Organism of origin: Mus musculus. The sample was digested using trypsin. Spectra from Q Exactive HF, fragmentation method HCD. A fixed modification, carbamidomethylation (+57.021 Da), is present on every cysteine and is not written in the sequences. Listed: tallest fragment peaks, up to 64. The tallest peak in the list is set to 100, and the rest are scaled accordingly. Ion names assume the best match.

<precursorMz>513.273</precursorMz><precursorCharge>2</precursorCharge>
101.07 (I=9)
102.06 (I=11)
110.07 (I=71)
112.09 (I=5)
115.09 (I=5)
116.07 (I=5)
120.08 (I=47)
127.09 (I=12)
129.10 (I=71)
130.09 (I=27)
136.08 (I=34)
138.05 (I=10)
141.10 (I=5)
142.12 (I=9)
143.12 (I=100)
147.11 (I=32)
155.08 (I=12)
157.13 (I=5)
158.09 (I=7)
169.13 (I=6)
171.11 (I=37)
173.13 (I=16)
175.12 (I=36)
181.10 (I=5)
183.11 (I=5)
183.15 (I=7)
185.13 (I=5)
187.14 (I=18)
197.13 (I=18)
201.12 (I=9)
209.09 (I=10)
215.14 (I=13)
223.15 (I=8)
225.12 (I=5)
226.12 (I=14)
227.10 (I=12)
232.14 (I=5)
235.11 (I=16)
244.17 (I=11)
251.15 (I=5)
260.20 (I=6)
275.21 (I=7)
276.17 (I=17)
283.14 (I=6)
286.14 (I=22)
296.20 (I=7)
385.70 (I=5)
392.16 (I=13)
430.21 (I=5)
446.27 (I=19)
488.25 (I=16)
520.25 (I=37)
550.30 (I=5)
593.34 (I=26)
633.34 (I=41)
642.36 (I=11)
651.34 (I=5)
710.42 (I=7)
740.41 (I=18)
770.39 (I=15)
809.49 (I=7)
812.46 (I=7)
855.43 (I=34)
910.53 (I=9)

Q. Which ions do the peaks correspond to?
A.
y1 +K	147.11
y2 +K	275.21
y4 +GN	446.27
y5 +F	593.34
y6 +F	740.41
y7 +D	855.43
b2 +GL	171.11
b3 +D	286.14
y1-18	129.10
y1-17	130.09
a2	143.12
Imm-F	120.08

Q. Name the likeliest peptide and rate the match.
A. GLDFFGNKK
Posterior probability: 0.99

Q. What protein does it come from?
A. Probable ATP-dependent RNA helicase DDX52 (Ddx52, Q8K301), residues 45 to 53.

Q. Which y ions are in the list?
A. y1, y2, y4, y5, y6 and y7.

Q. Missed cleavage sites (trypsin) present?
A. Missed cleavage count: 1; located after K8.

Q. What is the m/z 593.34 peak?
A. The ion y5 accounts for m/z 593.34: the last 5 residues (FGNKK), charge 1+.